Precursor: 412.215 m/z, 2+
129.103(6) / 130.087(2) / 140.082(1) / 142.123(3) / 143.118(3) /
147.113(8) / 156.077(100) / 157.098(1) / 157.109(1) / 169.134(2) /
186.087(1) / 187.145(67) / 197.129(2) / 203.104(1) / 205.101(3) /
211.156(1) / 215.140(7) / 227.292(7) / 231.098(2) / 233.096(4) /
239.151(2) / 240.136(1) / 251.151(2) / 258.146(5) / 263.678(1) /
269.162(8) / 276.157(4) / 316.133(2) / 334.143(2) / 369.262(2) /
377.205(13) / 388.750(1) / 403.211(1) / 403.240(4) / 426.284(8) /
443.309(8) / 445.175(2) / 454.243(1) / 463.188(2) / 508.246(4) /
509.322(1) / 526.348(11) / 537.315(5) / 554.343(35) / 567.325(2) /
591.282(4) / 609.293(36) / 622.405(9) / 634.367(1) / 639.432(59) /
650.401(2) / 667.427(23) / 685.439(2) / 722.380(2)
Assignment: TITMTEK
Conf.: confident
PTMs: none
Molecular formula: C34H62N8O13S
Monoisotopic mass: 822.4157 Da
Explained intensity: 34%
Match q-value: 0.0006
Neutral mass: 822.415 Da
Assigned peaks: a2 at 187.145, y5 at 609.293, y3 at 377.205, y1 at 147.113, b2 at 215.140, y1-H2O at 129.103, y2-H2O at 258.146, y2 at 276.157, y4 at 508.246, y5-H2O at 591.282, b2-H2O at 197.129, int TMT at 334.143, int TMT-H2O at 316.133, y1-NH3 at 130.087, y6 at 722.380, int TMTE at 463.188, p-H2O++ at 403.211

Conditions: Organism: Arabidopsis thaliana. The sample: strain: Col-0; material: seedlings, 7-day-old; extract: streptavidin pull-down of biotinylated proteins, on-bead trypsin digest. The sample was digested using trypsin. Fragmentation was carried out by HCD, with Orbitrap Exploris 480 as the instrument.